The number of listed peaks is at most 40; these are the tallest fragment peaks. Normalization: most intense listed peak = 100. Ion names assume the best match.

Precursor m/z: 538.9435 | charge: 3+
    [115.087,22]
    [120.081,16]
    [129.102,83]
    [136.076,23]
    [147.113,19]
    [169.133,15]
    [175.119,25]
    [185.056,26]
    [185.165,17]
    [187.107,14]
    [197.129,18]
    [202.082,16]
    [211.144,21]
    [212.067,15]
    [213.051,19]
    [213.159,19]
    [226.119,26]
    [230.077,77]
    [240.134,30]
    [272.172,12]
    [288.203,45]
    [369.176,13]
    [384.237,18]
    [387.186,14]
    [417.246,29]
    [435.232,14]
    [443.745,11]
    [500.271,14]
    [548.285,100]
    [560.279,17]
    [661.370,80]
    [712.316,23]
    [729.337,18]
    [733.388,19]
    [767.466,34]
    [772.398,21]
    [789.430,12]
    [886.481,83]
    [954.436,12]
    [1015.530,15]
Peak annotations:
y1 175.119
y2 288.203
y3 417.246
y4 548.285
y5 661.370
y6 789.430
y7 886.481
y7^2+ 443.745
y8 1015.530
b2 230.077
b6 729.337
y6-NH3 772.398
y7-NH3^2+ 435.232
b2-H2O 212.067
b2-NH3 213.051
b6-NH3 712.316
a2 202.082
internal PQ 226.119
internal EKE-H2O 369.176
internal EKE 387.186
internal LEKE 500.271
Top candidate: DNLEKEPQIMELR
Conf.: near certain
Modifications: none
Calculated mass: 1613.8083 Da
Error: +0.2 ppm
Share of listed intensity explained: 61%
Residues whose order the peaks leave open: D1-N2, L3-K5

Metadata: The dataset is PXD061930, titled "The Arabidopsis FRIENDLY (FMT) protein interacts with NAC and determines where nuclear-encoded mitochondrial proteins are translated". Sample origin: Arabidopsis thaliana. Sample details: material: seedlings; time: 8 days growth, 6 h biotin labelling; medium: liquid medium; extract: streptavidin-purified biotinylated proteins, on-bead trypsin digest. Proteolysis: trypsin. Mass spectrometer: Q Exactive Plus.